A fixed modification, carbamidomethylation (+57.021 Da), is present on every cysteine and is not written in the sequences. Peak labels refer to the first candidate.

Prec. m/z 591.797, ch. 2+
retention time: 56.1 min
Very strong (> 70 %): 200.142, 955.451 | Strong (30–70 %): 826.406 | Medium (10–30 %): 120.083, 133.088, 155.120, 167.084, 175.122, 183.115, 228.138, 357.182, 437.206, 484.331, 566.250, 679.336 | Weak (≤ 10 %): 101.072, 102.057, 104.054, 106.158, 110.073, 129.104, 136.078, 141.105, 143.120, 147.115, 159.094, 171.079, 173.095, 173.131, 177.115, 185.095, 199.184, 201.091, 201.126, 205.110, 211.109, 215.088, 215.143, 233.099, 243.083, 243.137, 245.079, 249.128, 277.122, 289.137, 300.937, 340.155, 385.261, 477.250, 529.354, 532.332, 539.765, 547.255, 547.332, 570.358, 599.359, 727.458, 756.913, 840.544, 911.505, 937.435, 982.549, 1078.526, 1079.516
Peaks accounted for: 175.122 y1 +R, 437.206 y3 +MM, 566.250 y4 +E, 679.336 y5 +I, 826.406 y6 +F, 955.451 y7 +E, 228.138 b2 +NI, 357.182 b3 +E, 289.137 y2-NH3, 937.435 y7-H2O, 211.109 b2-NH3, 340.155 b3-NH3, 200.142 a2, 215.143 internal IE-CO, 243.137 internal IE, 249.128 internal EF-CO, 277.122 internal EF, 102.057 immonium E, 104.054 immonium M, 120.083 immonium F
Peptide call: NIEFIEMMR
Posterior probability: 99%
Modified residues: none
Explained intensity: 61%
Bonds covered: 6 of 8
Protein: DNA-directed RNA polymerase subunit epsilon (rnpZA, A0A1D2KQ32)
Residues: 43-51
Peptide ends: one end was not made by the enzyme

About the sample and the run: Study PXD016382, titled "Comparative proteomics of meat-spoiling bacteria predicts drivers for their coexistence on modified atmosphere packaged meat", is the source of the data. Experimental condition: material: bacterial cells; medium: meat simulation medium; time: exponential growth phase. The enzyme used for digestion was trypsin. MS2 spectra: HCD, acquired on Q Exactive HF-X.